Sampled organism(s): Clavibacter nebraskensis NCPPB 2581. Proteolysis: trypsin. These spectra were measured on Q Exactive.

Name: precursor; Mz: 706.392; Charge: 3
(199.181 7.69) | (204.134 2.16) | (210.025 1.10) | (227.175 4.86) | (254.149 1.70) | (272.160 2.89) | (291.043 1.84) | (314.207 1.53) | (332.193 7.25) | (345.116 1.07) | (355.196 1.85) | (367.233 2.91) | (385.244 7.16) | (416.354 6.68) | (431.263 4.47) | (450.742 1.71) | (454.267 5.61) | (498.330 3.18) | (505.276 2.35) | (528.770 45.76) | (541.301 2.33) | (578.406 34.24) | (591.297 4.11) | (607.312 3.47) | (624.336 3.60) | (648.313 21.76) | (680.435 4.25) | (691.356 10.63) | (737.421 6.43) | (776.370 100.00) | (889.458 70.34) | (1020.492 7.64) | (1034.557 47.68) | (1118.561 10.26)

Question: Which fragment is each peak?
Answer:
ion	m/z
a2	199.181
y2	204.134
b2	227.175
internal ISA-H2O	254.149
internal ISA	272.160
b3	314.207
y4	332.193
b4-H2O	367.233
b4	385.244
y5	431.263
b5	498.330
y6	591.297
y7	648.313
b7-H2O	680.435
y9	776.370
y10	889.458
y13	1118.561

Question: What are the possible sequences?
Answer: IISAITVSTLGTALAGGC[Carbamidomethyl]VGAGK
ID confidence: 0.99

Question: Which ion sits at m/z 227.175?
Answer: It is b2 at m/z 227.175: the first 2 residues (II), charge 1+.

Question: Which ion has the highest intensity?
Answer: m/z 776.370 is labelled y9, which refers to the last 9 residues (AGGCVGAGK), charge 1+.

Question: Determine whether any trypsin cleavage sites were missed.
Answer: The peptide contains none.

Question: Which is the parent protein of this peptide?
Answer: Uncharacterized protein (CMN_00358, A0AAI8ZG65), residues 225 to 247.